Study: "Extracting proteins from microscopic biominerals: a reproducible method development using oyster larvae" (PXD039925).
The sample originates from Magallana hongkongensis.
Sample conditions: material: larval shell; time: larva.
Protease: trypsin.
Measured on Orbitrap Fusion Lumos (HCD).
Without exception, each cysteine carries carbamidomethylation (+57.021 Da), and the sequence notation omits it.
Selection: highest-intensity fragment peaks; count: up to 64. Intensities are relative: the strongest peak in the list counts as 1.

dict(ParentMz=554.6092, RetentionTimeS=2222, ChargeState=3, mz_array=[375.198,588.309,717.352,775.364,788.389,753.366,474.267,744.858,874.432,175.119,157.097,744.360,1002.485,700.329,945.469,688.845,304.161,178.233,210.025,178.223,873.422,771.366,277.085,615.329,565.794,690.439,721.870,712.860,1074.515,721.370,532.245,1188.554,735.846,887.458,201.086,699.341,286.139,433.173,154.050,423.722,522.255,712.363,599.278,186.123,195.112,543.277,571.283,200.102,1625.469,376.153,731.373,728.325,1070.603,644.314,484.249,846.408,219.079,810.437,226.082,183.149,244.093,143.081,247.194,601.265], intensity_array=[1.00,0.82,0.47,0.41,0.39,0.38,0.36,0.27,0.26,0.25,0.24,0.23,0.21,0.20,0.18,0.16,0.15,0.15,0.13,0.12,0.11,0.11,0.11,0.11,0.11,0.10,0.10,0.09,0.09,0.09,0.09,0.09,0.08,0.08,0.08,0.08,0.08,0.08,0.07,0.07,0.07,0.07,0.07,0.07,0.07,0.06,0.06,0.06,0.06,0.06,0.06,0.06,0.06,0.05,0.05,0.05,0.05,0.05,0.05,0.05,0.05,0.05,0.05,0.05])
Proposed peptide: GVEM(+15.99)VKDVAENVAER 0.99
Modified residues: oxidation on M4 | Calculated mass: 1660.8090 Da | Intensity explained: 80% | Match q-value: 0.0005 | Neutral mass: 1660.806 Da
Peaks accounted for: 157.097 is b2, 175.119 is y1, 201.086 is internal-AE, 226.082 is internal-EN-H2O, 244.093 is internal-EN, 277.085 is internal-EM(+15.99), 286.139 is b3, 304.161 is y2, 375.198 is y3, 376.153 is internal-VEM(+15.99), 433.173 is b4, 474.267 is y4, 532.245 is b5, 565.794 is y10++, 571.283 is y5-NH3, 588.309 is y5, 615.329 is y11++, 644.314 is b12++, 688.845 is y12++, 699.341 is y6-H2O, 700.329 is y6-NH3, 717.352 is y6, 721.370 is y13-CH4SO++, 721.870 is y13-CH4SO++ 13C, 735.846 is b14-NH3++, 744.360 is b14++, 744.858 is y13-NH3++, 753.366 is y13++, 771.366 is y7-NH3, 775.364 is b7, 788.389 is y7, 810.437 is b8-CH4SO, 874.432 is b8, 887.458 is y8, 945.469 is b9, 1002.485 is y9, 1074.515 is b10, 1188.554 is b11